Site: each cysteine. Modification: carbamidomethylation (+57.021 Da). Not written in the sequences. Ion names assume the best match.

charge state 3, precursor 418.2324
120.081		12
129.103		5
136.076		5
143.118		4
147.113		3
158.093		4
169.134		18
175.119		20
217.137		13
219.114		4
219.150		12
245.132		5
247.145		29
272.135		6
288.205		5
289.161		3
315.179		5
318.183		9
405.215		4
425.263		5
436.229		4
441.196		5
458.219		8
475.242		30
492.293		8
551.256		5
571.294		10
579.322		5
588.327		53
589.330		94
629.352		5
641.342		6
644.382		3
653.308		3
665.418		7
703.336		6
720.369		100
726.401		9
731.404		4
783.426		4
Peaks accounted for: y1 (175.119); y4 (492.293); y5 (629.352); y5++ (315.179); y6 (726.401); y1-NH3 (158.093); imm. F (120.081)
Peptide call: DQVLAPHLGFR (probable)
Chemical formula: C57H89N17O15 | Share of listed intensity explained: 12% | Observed mass: 1251.675 Da

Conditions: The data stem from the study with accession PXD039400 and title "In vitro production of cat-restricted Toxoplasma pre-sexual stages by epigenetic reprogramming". Organisms in this study: Homo sapiens and Toxoplasma gondii RH. Conditions of this sample: strain: RH AP2XII-1 mAID / AP2XI-2 mAID; material: infected human foreskin fibroblast cells; genotype: AP2XII-1 and AP2XI-2 conditional double knockdown (auxin-inducible degron); treatment: indole-3-acetic acid (AP2 depletion); time: 48 h; medium: DMEM with 10% fetal bovine serum. Digestion enzyme: trypsin. Mass spectrometer: Q Exactive HF.